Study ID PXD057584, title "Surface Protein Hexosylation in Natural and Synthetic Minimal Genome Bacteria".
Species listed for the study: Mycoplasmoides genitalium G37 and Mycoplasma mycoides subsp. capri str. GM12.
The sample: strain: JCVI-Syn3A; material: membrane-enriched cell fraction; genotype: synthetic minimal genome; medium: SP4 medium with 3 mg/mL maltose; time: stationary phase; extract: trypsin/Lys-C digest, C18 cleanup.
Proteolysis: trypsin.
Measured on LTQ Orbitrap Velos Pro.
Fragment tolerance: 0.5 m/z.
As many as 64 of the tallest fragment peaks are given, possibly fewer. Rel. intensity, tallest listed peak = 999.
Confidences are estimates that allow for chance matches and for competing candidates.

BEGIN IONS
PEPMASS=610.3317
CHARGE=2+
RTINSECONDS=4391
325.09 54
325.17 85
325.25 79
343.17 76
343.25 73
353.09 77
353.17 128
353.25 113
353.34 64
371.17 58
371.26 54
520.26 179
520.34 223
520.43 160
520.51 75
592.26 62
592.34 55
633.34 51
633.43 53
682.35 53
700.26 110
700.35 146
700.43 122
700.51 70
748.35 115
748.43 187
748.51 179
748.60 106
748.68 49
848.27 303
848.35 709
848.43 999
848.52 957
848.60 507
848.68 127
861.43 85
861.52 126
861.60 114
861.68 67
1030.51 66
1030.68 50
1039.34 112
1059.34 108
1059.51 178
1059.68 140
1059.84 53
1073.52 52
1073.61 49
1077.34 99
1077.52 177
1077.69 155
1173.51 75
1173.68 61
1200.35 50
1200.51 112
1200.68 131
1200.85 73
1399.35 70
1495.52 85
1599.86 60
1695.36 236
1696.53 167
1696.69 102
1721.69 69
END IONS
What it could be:
  AASELDIPLYK	0.90
Modifications: none; Chemical formula: C56H90N12O18; Bond coverage: 6 of 10; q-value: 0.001; Termini: one end was not made by the enzyme; Order not shown by the fragments: S3-E4, P8-Y10
Marked peaks: y4 (520.34); y5 (633.43); y6 (748.43); y7 (861.52); y9 (1077.52); b7 (700.35); b10 (1073.52); y9-H2O (1059.51); b7-H2O (682.35)